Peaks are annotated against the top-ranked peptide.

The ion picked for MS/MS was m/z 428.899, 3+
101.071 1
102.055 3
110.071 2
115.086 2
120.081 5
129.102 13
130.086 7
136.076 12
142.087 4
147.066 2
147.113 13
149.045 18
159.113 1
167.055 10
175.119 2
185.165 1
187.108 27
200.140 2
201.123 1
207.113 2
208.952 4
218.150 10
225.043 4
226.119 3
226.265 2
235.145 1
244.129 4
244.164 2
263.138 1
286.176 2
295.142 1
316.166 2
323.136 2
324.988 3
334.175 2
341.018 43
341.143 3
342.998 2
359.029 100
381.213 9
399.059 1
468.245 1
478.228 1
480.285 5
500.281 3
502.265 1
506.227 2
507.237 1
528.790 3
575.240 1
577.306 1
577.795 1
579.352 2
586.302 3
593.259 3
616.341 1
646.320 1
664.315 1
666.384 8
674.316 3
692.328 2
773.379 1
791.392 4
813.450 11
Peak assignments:
147.11	y1
218.15	y2
381.21	y3
480.29	y4
579.35	y5
666.38	y6
813.45	y7
500.28	y8(2+)
528.79	y9(2+)
586.30	y10(2+)
129.10	y1-18
130.09	y1-17
200.14	y2-18
577.31	y10-18(2+)
577.80	y10-17(2+)
201.12	a2
286.18	int(SVV)
316.17	int(FSV-18)
334.18	int(FSV)
478.23	int(GK(+58.01)FS)
506.23	int(DGK(+58.01)F)
120.08	F immonium
136.08	Y immonium
Candidate: LDGK(+58.01)FSVVYAK
Match confidence: 75%
Could also be: -
Precursor neutral mass: 1283.675 Da

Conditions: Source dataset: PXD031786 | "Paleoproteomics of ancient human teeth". The specimen is from Homo sapiens. Sample details: material: ancient tooth. Proteins were proteolysed with trypsin. Instrument for these spectra: Orbitrap Exploris 480.